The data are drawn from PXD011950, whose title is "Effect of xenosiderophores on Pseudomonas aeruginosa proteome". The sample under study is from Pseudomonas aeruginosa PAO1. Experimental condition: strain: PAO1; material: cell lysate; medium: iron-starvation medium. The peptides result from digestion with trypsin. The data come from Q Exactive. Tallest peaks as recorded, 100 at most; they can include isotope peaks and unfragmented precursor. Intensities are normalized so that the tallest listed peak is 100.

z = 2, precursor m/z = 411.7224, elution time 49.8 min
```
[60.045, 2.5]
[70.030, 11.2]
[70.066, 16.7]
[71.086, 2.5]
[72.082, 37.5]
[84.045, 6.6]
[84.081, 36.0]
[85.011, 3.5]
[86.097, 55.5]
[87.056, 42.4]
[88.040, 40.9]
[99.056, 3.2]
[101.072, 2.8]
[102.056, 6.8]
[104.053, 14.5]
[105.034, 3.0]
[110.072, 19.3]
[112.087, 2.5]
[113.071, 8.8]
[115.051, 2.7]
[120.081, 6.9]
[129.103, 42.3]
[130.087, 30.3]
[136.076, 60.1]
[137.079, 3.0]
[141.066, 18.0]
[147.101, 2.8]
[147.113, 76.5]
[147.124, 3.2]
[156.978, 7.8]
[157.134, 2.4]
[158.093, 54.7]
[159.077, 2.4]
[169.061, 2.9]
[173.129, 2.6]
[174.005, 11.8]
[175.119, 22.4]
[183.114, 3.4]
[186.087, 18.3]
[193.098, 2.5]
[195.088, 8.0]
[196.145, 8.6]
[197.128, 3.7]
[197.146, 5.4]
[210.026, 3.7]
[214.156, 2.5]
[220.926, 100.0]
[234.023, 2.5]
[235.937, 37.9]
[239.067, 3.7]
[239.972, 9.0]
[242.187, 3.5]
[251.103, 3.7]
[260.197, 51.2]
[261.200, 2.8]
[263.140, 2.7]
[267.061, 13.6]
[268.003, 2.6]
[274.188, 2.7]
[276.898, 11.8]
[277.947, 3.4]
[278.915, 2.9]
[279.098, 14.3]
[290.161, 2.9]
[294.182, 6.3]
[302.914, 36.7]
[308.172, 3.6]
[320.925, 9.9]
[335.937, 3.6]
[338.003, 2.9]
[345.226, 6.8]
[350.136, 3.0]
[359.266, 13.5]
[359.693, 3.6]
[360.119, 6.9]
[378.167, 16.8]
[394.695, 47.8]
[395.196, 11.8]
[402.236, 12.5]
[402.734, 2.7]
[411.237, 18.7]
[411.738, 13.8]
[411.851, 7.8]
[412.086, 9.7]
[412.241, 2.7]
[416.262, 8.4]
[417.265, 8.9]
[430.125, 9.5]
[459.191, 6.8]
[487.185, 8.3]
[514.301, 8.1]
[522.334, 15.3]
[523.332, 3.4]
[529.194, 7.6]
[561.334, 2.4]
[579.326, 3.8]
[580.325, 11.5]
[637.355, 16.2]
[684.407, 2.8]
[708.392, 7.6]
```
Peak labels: 147.11: y1+ +K, 260.20: y2+ +L, 359.27: y3+ +V, 522.33: y4+ +Y, 637.36: y5+ +D, 708.39: y6+ +A, 186.09: b2+ +NA, 129.10: y1-H2O+, 130.09: y1-NH3+, 242.19: y2-H2O+, 169.06: b2-NH3+, 87.06: a1+, 158.09: a2+, 350.14: int. ADY, 378.17: int. DYV, 72.08: immonium V, 84.08: immonium K-NH3, 86.10: immonium L/I, 88.04: immonium D, 136.08: immonium Y, 137.08: immonium Y iso1, 261.20: y2+ iso1
ID: NADYVLK (99%)
PTMs: none; Calculated mass: 821.4283 Da; Bonds covered: 6 of 6; Source protein: ATP-grasp domain-containing protein (PA1766, Q9I2X3); Residues: 22-28; Species: Pseudomonas aeruginosa; Measured neutral mass: 821.430 Da